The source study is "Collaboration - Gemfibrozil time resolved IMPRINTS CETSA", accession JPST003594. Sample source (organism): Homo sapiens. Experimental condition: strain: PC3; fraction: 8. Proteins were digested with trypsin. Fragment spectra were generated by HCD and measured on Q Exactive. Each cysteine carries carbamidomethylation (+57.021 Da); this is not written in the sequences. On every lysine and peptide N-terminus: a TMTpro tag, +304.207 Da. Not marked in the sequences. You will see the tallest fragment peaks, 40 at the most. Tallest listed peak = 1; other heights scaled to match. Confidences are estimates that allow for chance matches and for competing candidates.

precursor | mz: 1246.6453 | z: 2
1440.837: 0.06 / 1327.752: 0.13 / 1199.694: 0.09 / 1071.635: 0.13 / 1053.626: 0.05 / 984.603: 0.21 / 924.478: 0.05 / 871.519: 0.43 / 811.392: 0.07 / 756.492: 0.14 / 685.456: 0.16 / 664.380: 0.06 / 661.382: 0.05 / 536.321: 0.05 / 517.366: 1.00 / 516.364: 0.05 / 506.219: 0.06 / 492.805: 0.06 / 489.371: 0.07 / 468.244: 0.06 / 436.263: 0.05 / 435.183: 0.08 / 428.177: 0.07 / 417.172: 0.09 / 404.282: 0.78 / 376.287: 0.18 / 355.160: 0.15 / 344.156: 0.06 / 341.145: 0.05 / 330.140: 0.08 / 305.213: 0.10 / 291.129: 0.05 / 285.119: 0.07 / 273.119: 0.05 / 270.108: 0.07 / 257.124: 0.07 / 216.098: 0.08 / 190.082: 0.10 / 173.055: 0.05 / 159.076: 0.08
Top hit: VIPAADLSQQISTAGTEASGTGN
Posterior probability: 99%
PTMs: only the fixed ones | Calculated mass: 2491.2727 Da | Error: +1.4 ppm | Share of listed intensity explained: 87% | Bonds covered: 14 of 22 | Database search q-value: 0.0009 | Organism: Homo sapiens | Peptide ends: one end was not made by the enzyme
Fragment ions: 159.08 -> internal GT, 173.06 -> y_2-NH3, 190.08 -> y_2, 216.10 -> internal SQ, 257.12 -> internal QQ, 273.12 -> y_3-H2O, 291.13 -> y_3, 305.21 -> cleaved tag, 330.14 -> y_4-H2O, 344.16 -> internal SQQ, 355.16 -> internal PAAD, 376.29 -> a_1, 404.28 -> b_1, 417.17 -> y_5-H2O, 435.18 -> y_5, 468.24 -> internal PAADL, 489.37 -> a_2, 506.22 -> y_6, 517.37 -> b_2, 685.46 -> b_4, 756.49 -> b_5, 871.52 -> b_6, 984.60 -> b_7, 1053.63 -> b_8-H2O, 1071.64 -> b_8, 1199.69 -> b_9, 1327.75 -> b_10, 1440.84 -> b_11